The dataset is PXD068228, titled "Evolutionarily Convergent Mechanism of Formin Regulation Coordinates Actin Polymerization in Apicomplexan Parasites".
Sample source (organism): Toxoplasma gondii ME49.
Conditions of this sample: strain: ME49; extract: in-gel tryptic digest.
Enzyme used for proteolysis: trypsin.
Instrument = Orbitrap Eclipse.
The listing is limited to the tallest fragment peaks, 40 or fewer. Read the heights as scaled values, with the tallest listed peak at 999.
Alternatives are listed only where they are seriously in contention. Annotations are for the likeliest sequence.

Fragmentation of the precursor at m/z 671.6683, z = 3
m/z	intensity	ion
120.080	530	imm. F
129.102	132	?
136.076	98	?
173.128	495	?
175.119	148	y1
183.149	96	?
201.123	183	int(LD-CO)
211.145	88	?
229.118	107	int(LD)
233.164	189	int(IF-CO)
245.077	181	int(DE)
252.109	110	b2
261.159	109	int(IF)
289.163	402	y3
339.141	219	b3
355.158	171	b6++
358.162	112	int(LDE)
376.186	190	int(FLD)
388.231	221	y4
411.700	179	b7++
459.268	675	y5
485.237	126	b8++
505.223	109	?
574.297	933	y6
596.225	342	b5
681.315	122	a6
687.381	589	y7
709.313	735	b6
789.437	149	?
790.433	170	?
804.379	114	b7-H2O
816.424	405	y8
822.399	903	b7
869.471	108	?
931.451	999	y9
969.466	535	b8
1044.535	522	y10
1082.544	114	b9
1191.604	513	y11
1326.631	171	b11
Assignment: NHSPC[Carbamidomethyl]IIFLDELDAVGGR
Certainty: 99%
Elemental formula: C87H137N25O28S
Calculated mass: 2011.9786 Da
Mass error: +2.2 ppm
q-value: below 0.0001
Protein match: Membrane protein FtsH1 (TGME49_259260, S8F7C1)